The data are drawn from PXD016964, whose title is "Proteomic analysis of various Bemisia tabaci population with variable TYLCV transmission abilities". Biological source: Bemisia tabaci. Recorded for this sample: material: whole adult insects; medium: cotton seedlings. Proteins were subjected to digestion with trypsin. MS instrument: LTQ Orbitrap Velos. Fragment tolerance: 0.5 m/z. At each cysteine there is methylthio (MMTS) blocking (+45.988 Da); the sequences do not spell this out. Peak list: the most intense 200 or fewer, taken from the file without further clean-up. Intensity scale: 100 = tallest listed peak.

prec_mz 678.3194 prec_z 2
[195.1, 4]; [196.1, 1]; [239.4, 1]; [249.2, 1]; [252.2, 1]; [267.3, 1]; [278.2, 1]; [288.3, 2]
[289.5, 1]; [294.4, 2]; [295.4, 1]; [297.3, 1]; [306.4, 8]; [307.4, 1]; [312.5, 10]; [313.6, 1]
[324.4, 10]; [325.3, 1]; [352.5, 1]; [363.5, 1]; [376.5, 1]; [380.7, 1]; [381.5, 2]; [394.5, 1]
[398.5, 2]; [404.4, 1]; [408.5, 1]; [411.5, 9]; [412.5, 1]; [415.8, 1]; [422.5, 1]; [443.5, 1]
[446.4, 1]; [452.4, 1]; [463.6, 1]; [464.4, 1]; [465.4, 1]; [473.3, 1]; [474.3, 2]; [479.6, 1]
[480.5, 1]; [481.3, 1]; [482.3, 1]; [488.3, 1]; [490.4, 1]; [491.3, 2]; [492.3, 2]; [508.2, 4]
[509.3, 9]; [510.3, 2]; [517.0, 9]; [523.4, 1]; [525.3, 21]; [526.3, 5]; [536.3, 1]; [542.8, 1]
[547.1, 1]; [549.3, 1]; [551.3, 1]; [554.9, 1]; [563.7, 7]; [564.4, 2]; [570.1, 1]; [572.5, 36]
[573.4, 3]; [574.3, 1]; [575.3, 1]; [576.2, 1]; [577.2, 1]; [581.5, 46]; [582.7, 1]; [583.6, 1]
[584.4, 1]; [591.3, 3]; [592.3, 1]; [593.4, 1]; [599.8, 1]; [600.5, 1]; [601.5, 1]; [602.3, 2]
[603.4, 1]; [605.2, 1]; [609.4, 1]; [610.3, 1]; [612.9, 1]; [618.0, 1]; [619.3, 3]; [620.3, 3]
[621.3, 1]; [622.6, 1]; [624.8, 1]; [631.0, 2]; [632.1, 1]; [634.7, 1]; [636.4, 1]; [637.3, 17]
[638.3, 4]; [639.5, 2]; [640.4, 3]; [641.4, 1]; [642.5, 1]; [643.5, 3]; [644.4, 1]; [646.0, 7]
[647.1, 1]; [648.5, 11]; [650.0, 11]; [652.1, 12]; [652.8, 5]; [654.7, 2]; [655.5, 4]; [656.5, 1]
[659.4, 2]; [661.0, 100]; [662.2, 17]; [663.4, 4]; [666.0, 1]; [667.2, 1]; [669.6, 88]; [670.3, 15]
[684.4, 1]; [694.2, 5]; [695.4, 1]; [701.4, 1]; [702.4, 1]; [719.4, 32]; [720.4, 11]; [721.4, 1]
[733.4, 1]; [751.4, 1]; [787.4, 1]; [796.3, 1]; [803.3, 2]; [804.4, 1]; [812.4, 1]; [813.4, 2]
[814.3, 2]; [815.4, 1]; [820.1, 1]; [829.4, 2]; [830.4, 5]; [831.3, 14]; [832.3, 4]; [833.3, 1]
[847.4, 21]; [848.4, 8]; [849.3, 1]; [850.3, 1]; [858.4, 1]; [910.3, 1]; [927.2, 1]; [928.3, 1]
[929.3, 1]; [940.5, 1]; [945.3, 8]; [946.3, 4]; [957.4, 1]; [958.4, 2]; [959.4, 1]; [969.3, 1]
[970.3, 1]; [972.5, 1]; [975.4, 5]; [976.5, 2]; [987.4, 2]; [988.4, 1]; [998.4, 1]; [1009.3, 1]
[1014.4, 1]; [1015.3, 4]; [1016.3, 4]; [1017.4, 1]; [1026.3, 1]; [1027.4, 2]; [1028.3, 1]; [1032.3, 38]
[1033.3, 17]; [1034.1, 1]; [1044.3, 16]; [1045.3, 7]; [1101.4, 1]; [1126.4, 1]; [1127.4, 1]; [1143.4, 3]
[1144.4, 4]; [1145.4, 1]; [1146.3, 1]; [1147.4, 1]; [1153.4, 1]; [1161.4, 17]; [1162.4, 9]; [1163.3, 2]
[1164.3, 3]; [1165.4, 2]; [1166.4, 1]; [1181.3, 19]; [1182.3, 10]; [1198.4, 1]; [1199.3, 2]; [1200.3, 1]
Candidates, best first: {"GHEGQQGHNVHR": 0.99}
Modifications: none
Formula: C54H82N24O18
Calculated mass: 1354.6239 Da
Precursor error: +0.3 ppm
From protein: Uncharacterized protein (BEMITA_LOCUS13451, A0A9P0AID0)
Species: Bemisia tabaci
Measured neutral mass: 1354.624 Da
Fragment assignments:
ion	m/z
parent-H2O++	669.6
y10++	581.5
y9	1032.3
y10-H2O++	572.5
y6	719.4
y7	847.4
y4	525.3
b11	1181.3
y10	1161.4
b6	637.3
y5	662.2
y9 isotope	1033.3
b10	1044.3
b8	831.3
y11++	650.0
y6 isotope	720.4
b11 isotope	1182.3
y9++	517.0
b5	509.3
y10 isotope	1162.4
y3	411.5
y7 isotope	848.4
b9	945.3
b10 isotope	1045.3
y4 isotope	526.3
b7	694.2
y8	975.4
y7-NH3	830.4
b8 isotope	832.3
b6 isotope	638.3
y4-NH3	508.2
y5 isotope	663.4
b2	195.1
b9 isotope	946.3
b6-NH3	620.3
y10-H2O	1143.4
b6-H2O	619.3
b11-NH3	1164.3
b8-H2O	813.4
b10-NH3	1027.4
b5-H2O	491.3
y7-H2O	829.4
y8 isotope	976.5
b11-NH3 isotope	1165.4
b5 isotope	510.3
b7 isotope	695.4
y3 isotope	412.5
b6-NH3 isotope	621.3
b10-NH3 isotope	1028.3